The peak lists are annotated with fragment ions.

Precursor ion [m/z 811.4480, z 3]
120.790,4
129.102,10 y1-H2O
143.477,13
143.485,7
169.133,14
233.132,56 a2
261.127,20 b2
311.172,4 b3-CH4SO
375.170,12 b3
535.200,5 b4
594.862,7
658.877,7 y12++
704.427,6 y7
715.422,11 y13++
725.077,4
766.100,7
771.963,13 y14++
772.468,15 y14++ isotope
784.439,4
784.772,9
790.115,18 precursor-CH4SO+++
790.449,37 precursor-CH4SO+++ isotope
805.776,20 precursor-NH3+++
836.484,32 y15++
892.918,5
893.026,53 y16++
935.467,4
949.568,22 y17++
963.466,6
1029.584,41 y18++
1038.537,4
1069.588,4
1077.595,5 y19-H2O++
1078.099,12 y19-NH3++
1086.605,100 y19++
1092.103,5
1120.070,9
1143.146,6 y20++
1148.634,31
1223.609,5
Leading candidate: M[Oxidation]INC[Carbamidomethyl]LLELLELRVDTVAGTKK [99%]
Elemental formula: C105H186N28O33S2 | Intensity explained: 78% | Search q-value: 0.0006 | Measured neutral mass: 2431.322 Da

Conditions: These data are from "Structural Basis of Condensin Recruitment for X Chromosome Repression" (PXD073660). The analysed material came from Caenorhabditis elegans. Sample conditions: treatment: BS3 cross-linking; dose: 0.5 mM BS3; extract: in-gel trypsin digest of cross-linked bands. The protein sample was treated with trypsin for digestion. Run on Orbitrap Ascend.